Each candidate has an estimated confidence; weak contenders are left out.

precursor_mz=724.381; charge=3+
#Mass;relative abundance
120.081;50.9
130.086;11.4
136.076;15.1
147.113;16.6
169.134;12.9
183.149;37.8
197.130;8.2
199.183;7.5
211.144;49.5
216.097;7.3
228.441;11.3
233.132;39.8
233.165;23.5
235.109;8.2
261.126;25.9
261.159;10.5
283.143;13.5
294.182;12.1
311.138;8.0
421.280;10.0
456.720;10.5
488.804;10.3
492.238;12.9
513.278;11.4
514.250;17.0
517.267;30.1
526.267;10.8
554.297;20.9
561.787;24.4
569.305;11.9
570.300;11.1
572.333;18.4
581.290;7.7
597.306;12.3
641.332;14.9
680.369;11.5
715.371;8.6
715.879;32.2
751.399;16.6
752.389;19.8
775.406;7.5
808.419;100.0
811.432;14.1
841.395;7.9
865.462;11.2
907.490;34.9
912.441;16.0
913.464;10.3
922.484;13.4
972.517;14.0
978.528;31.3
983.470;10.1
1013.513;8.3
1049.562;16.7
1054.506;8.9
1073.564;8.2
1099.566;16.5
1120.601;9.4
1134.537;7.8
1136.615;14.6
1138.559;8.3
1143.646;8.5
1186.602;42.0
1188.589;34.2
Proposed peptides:
1) [Delta:H(2)C(2)]-LAPITSDPTEAAAVGAVEASFK (85%)
2) none of these (15%)
Theoretical neutral mass: 2170.1158 Da; Intensity explained: 40%; Bonds covered: 13 of 21; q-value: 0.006; Stretches of unproven order: L1-A2, P3-I4, T5-T9, E18-S20
Peak assignments: 120.081 [immonium F], 130.086 [y1-NH3], 147.113 [y1], 183.149 [a2], 211.144 [b2], 294.182 [y2], 421.280 [b4], 514.250 [int PITSD], 581.290 [y5], 680.369 [y6], 715.371 [y15-H2O++], 751.399 [y7], 808.419 [y8], 907.490 [y9], 922.484 [b9], 978.528 [y10], 1049.562 [y11], 1120.601 [y12]

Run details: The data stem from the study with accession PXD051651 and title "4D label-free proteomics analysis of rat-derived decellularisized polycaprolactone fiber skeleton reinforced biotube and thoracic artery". Organism of origin: Rattus norvegicus. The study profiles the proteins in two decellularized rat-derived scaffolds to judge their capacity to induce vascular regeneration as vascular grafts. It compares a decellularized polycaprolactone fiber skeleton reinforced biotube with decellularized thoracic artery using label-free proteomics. Experimental condition: material: decellularized polycaprolactone fiber reinforced biotube. Enzyme used for proteolysis: trypsin. Acquired on Orbitrap Fusion with HCD.